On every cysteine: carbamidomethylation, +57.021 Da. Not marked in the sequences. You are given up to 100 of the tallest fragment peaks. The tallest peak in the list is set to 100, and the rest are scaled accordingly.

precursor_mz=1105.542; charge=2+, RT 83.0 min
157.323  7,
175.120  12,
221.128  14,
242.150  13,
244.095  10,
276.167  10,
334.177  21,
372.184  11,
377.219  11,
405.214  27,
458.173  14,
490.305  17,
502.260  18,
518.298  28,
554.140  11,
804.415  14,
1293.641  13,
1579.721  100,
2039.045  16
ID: AIGYLIPLMDAEYASYYTR
Conf.: fairly confident, 90%
Modifications: none
Elemental formula: C103H152N22O30S
Calculated mass: 2209.0765 Da
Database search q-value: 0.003
Neutral mass: 2209.069 Da
Order not fixed by the main ion series: A1-G3, P7-Y17
Matched peaks: 1579.721 (y13); 518.298 (b5); 405.214 (b4); 334.177 (int IGY); 490.305 (a5); 242.150 (b3); 175.120 (y1); 377.219 (a4); 276.167 (y2)

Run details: Cleaved with trypsin. Fragmentation = HCD.